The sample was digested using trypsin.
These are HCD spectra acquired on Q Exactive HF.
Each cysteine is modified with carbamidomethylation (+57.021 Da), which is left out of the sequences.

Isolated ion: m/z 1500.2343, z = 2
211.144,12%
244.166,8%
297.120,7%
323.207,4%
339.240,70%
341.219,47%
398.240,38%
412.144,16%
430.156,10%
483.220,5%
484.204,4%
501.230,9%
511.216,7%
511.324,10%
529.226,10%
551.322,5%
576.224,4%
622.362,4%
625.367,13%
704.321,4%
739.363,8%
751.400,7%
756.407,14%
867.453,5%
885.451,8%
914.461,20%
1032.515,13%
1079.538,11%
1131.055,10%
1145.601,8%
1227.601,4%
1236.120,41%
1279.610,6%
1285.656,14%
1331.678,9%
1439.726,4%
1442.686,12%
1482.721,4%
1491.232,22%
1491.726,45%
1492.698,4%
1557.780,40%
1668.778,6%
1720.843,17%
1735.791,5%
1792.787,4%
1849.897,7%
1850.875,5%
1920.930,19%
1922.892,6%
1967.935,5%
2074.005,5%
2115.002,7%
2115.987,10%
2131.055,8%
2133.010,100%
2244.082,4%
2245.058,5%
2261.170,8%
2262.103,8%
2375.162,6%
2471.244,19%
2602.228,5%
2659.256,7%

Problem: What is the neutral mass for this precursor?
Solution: The neutral mass is 2998.454 Da, from (m/z − 1.00728) × 2.

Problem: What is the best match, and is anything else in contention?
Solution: EGQDVPLKPDAEYPEWLFEMNLGPPK (prob. 99%)

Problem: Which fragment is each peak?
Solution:
2133.01 → y(18)
339.24 → int. PLK
341.22 → y(3)
1491.73 → p-NH3++
1236.12 → y(21)++
1557.78 → y(13)
398.24 → y(4)
1491.23 → p-H2O++
1920.93 → y(16)
2471.24 → y(21)
1720.84 → y(14)
412.14 → b(4)-H2O
756.41 → y(7)
1285.66 → y(22)++
1032.52 → y(9)
625.37 → y(6)
211.14 → int. PL
1442.69 → b(13)
1079.54 → b(10)
511.32 → y(5)
2115.99 → y(18)-NH3
529.23 → b(5)
430.16 → b(4)
1131.06 → y(19)++
501.23 → a(5)
1331.68 → y(11)
1145.60 → y(10)
244.17 → y(2)
739.36 → b(7)
885.45 → y(8)
1849.90 → y(15)
2115.00 → b(18)
297.12 → b(3)-H2O
2659.26 → b(23)
511.22 → b(5)-H2O
1279.61 → b(12)
1668.78 → b(15)
867.45 → b(8)
2602.23 → b(22)
551.32 → int. PLKPD
1967.94 → b(17)
323.21 → y(3)-H2O
1227.60 → y(21)-NH3++
2244.08 → b(19)

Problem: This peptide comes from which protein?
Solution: Large ribosomal subunit protein mL54 (MRPL54, Q6P161), residues 80 to 105.